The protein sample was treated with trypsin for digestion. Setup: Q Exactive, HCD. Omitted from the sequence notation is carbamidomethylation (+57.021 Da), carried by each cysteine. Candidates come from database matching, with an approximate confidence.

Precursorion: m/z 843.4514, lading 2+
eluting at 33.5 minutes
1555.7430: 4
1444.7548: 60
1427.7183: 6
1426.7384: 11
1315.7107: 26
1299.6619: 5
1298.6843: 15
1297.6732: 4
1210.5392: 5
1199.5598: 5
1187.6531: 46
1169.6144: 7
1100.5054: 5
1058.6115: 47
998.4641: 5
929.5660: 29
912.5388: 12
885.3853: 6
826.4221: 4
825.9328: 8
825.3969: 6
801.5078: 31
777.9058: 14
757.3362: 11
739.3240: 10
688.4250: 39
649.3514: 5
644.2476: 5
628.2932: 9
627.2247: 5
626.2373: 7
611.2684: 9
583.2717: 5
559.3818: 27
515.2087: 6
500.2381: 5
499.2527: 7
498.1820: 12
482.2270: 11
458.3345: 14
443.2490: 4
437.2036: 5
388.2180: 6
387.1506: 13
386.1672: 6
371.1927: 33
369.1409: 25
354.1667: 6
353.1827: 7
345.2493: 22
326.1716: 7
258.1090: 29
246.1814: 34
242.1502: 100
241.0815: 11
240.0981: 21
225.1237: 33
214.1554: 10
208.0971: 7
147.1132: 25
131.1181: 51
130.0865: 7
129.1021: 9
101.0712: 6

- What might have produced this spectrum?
  LQEQEEQIETLVVK
Match probability: 99%

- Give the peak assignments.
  {"147.11": "y1", "246.18": "y2", "345.25": "y3", "458.33": "y4", "559.38": "y5", "688.43": "y6", "801.51": "y7", "929.57": "y8", "1058.61": "y9", "1187.65": "y10", "1315.71": "y11", "1444.75": "y12", "242.15": "b2", "371.19": "b3", "499.25": "b4", "628.29": "b5", "757.34": "b6", "129.10": "y1-H2O", "130.09": "y1-NH3", "912.54": "y8-NH3", "1298.68": "y11-NH3", "649.35": "y11-H2O++", "1426.74": "y12-H2O", "1427.72": "y12-NH3", "777.91": "y13-H2O++", "225.12": "b2-NH3", "353.18": "b3-H2O", "354.17": "b3-NH3", "482.23": "b4-NH3", "611.27": "b5-NH3", "739.32": "b6-H2O", "214.16": "a2", "240.10": "int. QE-H2O", "258.11": "int. QE", "369.14": "int. EQE-H2O", "386.17": "int. QEQ", "387.15": "int. EQE", "443.25": "int. ETLV", "500.24": "int. EEQI", "515.21": "int. QEQE", "101.07": "Q immonium"}

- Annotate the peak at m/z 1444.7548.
  The ion y12 gives the peak at m/z 1444.7548; it corresponds to the last 12 residues (EQEEQIETLVVK), charge 1+.

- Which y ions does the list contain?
  y1, y2, y3, y4, y5, y6, y7, y8, y9, y10, y11 and y12.

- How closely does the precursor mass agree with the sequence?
  Referenced to the computed m/z of 843.4514, the error is 0.0 ppm.

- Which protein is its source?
  Paramyosin (A0A2P0XJ16), residues 324 to 337.